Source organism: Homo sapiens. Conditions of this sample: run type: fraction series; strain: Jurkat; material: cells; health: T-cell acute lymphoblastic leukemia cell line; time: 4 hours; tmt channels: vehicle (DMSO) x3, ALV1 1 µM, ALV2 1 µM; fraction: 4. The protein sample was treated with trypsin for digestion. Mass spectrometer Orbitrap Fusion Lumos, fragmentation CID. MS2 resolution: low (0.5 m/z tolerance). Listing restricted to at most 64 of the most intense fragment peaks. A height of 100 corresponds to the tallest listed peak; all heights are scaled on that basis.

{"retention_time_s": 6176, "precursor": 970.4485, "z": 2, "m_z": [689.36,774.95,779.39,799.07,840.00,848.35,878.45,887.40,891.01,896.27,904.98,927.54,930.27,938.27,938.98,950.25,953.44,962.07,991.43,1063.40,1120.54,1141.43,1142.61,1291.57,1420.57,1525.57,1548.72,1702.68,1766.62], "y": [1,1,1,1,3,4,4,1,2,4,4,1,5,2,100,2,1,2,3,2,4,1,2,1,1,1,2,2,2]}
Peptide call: (tmt)-GEAGQNLLEMM(ox)AC(cam)DR
Reliability: long shot, 30%
Lower-ranked matches: (tmt)-GEAGQNLLEM(ox)MAC(cam)DR (long shot, 30%)
Localization is not certain.
Precursor neutral mass: 1938.882 Da
Annotation under the best match: none